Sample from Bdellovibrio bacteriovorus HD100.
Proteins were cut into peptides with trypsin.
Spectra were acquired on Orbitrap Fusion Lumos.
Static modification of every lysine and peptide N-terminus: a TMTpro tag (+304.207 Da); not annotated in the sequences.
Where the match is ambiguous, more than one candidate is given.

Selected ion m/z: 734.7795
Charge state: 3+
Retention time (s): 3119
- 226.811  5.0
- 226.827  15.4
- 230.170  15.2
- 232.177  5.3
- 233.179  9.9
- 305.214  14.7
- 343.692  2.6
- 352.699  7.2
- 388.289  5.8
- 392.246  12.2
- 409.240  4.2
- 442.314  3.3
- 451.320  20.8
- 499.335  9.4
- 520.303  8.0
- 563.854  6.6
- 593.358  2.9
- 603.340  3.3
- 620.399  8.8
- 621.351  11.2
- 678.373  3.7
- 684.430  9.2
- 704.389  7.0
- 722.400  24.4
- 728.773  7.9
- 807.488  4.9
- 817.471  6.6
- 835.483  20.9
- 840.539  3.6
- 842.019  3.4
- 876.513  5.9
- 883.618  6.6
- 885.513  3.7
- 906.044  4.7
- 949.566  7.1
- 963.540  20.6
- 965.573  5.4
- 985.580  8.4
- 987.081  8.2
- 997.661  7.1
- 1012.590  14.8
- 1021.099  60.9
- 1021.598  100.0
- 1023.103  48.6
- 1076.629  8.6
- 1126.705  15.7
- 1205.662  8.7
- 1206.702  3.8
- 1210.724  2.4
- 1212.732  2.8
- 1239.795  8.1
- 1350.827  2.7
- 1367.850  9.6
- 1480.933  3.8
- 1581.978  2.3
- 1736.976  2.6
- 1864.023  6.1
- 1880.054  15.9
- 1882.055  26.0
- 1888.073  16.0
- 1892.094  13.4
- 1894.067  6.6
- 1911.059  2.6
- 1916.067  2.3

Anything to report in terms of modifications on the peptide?
Modifications to report: none.

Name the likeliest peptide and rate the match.
SQTTIQIENKK, secure

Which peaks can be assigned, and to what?
305.214: tag ion; 392.246: b1; 442.314: y2²⁺; 451.320: y1; 499.335: y3²⁺; 520.303: b2; 563.854: y4²⁺; 593.358: a3; 603.340: b3-H2O; 620.399: y5²⁺; 621.351: b3; 684.430: y6²⁺; 704.389: b4-H2O; 722.400: b4; 728.773: parent-H2O³⁺; 807.488: a5; 817.471: b5-H2O; 835.483: b5; 842.019: y9²⁺; 876.513: b10²⁺; 883.618: y2; 906.044: y10²⁺; 963.540: b6; 997.661: y3; 1076.629: b7; 1126.705: y4; 1205.662: b8; 1239.795: y5; 1350.827: y6-NH3; 1367.850: y6; 1480.933: y7; 1581.978: y8

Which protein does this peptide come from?
MBL fold metallo-hydrolase (B9G79_04775, A0A1Z3N653), residues 2 to 12.

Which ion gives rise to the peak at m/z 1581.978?
m/z 1581.978 represents y8, namely the last 8 residues (TIQIENKK), charge 1+.